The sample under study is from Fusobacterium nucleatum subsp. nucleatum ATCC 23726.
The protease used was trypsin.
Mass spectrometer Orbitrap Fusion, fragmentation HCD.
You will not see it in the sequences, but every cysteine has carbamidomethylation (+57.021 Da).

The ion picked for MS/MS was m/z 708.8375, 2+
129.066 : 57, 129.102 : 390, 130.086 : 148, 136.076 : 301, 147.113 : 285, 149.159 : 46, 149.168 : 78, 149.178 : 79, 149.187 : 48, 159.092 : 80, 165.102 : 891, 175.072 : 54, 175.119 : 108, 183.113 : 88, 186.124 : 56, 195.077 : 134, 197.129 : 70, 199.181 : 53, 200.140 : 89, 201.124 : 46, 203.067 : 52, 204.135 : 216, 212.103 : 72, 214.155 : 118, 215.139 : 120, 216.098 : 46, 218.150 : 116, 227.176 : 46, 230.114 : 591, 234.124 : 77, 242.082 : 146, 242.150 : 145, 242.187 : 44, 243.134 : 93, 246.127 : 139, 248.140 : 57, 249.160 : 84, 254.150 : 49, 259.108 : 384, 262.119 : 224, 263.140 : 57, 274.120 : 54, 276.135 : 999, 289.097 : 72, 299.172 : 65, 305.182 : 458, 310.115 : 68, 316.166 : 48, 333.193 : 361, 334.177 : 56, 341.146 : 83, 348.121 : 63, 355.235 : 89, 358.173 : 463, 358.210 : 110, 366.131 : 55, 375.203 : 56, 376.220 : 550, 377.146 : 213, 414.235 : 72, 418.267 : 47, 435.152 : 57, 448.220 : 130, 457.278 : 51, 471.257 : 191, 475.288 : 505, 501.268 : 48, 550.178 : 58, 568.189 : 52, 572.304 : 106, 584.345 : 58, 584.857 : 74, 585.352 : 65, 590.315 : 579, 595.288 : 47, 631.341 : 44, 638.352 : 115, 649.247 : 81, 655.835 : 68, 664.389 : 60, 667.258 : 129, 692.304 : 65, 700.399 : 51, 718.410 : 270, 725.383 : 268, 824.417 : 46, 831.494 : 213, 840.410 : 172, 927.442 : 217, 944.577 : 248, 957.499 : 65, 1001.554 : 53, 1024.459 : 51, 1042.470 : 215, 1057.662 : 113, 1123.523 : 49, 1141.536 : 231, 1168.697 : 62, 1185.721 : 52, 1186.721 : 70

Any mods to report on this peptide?
Yes. Modification(s): deamidation on N6.

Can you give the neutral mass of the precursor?
Take the m/z, subtract 1.00728, multiply what remains by 2, and you get 1415.660 Da.

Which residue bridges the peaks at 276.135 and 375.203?
Measured gap 99.068 versus residue mass 99.068: a match to valine (V).

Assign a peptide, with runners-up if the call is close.
FQVDSN[Deamidated]SYVATGK
Confidence in the match: confident

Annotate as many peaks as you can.
129.102,y1-H2O
130.086,y1-NH3
136.076,Imm-Y
147.113,y1
186.124,y2-H2O
204.135,y2
212.103,int(ATG-H2O)
230.114,int(ATG)
248.140,a2
259.108,b2-NH3
276.135,b2
305.182,y3
334.177,int(YVA)
348.121,int(N[Deamidated]SY-H2O)
358.173,b3-NH3
358.210,y4-H2O
366.131,int(N[Deamidated]SY)
375.203,b3
376.220,y4
457.278,y5-H2O
475.288,y5
638.352,y6
725.383,y7
840.410,y8
927.442,y9
1024.459,y10-H2O
1042.470,y10
1123.523,y11-H2O
1141.536,y11

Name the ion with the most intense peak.
The identity of the m/z 276.135 peak is b2: the first 2 residues (FQ), charge 1+.